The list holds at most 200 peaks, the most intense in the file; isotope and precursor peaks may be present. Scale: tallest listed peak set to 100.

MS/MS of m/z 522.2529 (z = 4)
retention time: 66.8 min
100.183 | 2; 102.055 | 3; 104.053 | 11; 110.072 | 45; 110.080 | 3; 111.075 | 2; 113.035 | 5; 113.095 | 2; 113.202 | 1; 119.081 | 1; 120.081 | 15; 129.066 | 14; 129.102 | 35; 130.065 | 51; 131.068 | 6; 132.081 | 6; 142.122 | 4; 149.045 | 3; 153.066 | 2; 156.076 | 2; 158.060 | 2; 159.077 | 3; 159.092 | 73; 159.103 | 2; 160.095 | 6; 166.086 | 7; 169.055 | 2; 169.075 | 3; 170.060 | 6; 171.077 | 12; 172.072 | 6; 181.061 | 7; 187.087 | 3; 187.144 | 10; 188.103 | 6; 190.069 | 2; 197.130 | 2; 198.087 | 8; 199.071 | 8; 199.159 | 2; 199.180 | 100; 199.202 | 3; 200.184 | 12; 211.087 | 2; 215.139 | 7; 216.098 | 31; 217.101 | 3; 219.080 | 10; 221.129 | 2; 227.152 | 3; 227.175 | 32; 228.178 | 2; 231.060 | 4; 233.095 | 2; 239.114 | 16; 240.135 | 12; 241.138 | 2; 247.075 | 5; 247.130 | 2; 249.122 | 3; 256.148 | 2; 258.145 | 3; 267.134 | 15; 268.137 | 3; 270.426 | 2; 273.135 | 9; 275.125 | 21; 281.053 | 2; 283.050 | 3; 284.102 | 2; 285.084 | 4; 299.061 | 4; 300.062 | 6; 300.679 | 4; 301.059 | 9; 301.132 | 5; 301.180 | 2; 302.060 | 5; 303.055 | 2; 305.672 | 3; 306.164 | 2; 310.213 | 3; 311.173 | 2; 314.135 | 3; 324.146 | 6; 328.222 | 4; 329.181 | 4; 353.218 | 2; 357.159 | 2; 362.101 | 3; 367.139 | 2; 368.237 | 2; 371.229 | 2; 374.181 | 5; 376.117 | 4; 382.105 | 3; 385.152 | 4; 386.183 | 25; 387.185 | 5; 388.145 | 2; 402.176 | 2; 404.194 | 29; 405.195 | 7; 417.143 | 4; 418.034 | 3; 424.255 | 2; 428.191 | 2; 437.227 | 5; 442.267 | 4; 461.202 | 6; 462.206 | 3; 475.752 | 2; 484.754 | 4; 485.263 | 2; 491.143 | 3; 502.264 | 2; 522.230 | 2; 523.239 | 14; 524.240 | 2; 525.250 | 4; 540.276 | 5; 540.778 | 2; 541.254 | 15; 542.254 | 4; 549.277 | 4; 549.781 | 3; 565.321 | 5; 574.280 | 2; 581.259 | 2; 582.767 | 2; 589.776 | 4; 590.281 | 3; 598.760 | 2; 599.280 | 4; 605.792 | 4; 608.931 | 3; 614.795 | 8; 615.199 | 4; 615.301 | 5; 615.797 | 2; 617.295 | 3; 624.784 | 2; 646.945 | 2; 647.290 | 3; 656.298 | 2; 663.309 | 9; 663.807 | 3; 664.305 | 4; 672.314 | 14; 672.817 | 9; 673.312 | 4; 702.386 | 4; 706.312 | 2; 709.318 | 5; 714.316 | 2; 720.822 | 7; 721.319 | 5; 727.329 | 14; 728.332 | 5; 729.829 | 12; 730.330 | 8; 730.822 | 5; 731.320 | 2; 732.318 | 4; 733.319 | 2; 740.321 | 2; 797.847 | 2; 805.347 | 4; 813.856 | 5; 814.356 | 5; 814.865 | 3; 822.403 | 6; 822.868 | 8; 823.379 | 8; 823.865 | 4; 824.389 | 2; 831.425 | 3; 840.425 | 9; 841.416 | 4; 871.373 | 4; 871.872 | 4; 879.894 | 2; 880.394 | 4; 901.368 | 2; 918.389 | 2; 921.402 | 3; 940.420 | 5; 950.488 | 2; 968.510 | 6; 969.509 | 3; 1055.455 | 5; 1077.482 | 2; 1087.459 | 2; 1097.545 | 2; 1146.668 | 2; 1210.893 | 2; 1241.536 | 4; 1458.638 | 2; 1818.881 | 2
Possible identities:
- IITNWDDMEKIWHHTF [very strong]
PTMs: none
Elemental formula: C97H136N24O26S
Theoretical neutral mass: 2084.9778 Da
Precursor mass error: +2.2 ppm
Backbone bonds with an ion: 14 of 15
Observed mass: 2084.982 Da
Order taken from the database: none
Annotation: 102.055 = imm E, 104.053 = imm M, 110.072 = imm H, 111.075 = imm H isotope, 120.081 = imm F, 159.092 = imm W, 160.095 = imm W isotope, 166.086 = y1, 187.144 = internal-IT-CO, 188.103 = internal-TN-CO, 197.130 = internal-IT-H2O, 198.087 = internal-TN-H2O, 199.180 = a2, 200.184 = a2 isotope, 215.139 = internal-IT, 216.098 = internal-TN, 217.101 = internal-TN isotope, 219.080 = internal-DM-CO, 227.175 = b2, 228.178 = b2 isotope, 231.060 = internal-DD, 239.114 = internal-HT, 240.135 = internal-EK-H2O, 241.138 = internal-EK-H2O isotope, 247.075 = internal-DM, 247.130 = internal-HH-CO, 249.122 = y2-H2O, 258.145 = internal-EK, 267.134 = y2, 268.137 = y2 isotope, 275.125 = internal-HH, 310.213 = b3-H2O, 311.173 = internal-ITN-H2O, 324.146 = internal-WH, 328.222 = b3, 329.181 = internal-ITN, 353.218 = internal-EKI-H2O, 362.101 = internal-DDM, 371.229 = internal-EKI, 376.117 = internal-DME, 386.183 = y3-H2O, 387.185 = y3-H2O isotope, 402.176 = internal-TNW, 404.194 = y3, 405.195 = y3 isotope, 417.143 = internal-WDD, 424.255 = b4-H2O, 437.227 = internal-IWH, 442.267 = b4, 461.202 = internal-WHH, 462.206 = internal-WHH isotope, 475.752 = y7-H2O++, 484.754 = y7++, 491.143 = internal-DDME, 523.239 = y4-H2O, 524.240 = y4-H2O isotope, 540.276 = y8-H2O++, 540.778 = y8-H2O++ isotope, 541.254 = y4, 542.254 = y4 isotope, 549.277 = y8++, 549.781 = y8++ isotope, 565.321 = internal-KIWH, 605.792 = y9-H2O++, 614.795 = y9++, 615.301 = y9++ isotope, 615.797 = y9++ 2nd isotope, 663.309 = y10-H2O++, 663.807 = y10-H2O++ isotope, 664.305 = y10-H2O++ 2nd isotope, 672.314 = y10++, 672.817 = y10++ isotope, 709.318 = y5-H2O, 720.822 = y11-H2O++, 721.319 = y11-H2O++ isotope, 727.329 = y5, 728.332 = y5 isotope, 729.829 = y11++, 730.330 = y11++ isotope, 813.856 = y12-H2O++, 814.356 = y12-H2O++ isotope, 814.865 = y12-H2O++ 2nd isotope, 822.403 = y6-H2O, 822.868 = y12++, 840.425 = y6, 871.373 = y13-NH3++, 871.872 = y13-NH3++ isotope, 879.894 = y13++, 880.394 = y13++ isotope, 921.402 = y14-H2O++, 950.488 = y7-H2O, 968.510 = y7, 969.509 = y7 isotope, 1097.545 = y8, 1458.638 = y11

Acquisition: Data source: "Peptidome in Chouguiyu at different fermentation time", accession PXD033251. Sample: Siniperca chuatsi. Protease: none. Mass spectrometer Q Exactive HF, fragmentation HCD.